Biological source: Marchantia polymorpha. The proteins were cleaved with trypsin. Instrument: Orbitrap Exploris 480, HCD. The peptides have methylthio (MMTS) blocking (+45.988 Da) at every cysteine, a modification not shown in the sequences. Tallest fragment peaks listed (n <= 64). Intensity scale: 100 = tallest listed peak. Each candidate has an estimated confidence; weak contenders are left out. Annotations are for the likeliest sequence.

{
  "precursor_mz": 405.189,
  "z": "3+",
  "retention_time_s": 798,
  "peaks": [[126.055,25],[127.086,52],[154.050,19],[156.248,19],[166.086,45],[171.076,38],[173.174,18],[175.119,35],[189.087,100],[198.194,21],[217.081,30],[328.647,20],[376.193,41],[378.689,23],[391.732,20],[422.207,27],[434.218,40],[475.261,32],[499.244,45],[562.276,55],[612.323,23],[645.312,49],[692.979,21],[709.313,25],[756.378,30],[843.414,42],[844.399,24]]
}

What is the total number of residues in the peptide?
It has 13 residues.

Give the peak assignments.
175.119 = y1+ +R; 376.193 = y4+ +GSG; 475.261 = y5+ +V; 612.323 = y6+ +H; 756.378 = y8+ +SG; 378.689 = y8++; 843.414 = y9+ +S; 422.207 = y9++; 499.244 = y11++ +GP; 217.081 = b2+ +SE; 189.087 = a2+

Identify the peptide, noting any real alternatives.
SEGPSSGHVGSGR, 99%

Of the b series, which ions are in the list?
b2.

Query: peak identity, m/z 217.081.
The ion b2+ accounts for m/z 217.081: the first 2 residues (SE), charge 1+.

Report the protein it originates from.
C3H1-type domain-containing protein (AXG93_3661s1340, A0A176VJI4), residues 182 to 194.

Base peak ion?
mz=189.087; ion=a2+; description=the first 2 residues (SE), charge 1+, minus CO